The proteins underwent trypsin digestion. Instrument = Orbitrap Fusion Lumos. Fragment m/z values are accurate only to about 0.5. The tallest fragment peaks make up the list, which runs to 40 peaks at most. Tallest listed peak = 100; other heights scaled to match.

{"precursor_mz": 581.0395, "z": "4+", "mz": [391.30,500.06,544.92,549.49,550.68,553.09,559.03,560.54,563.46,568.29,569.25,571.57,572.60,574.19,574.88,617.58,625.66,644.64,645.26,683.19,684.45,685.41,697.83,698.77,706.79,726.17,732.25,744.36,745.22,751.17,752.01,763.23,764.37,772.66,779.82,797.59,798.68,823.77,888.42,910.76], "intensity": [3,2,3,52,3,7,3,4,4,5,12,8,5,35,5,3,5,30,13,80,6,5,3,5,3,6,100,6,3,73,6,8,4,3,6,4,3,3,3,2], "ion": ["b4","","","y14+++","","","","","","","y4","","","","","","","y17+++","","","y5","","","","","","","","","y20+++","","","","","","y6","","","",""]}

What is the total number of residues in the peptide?
Peptide length = 21 residues.

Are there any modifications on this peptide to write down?
None.

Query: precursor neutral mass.
2320.129 Da, which is the difference m/z − 1.00728 multiplied by 4.

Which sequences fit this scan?
AGFDGVELHGAHGYLIDQFFK
Confidence in the match: almost certain

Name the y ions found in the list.
y4, y5, y6, y14, y17 and y20.

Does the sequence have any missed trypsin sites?
No missed cleavages.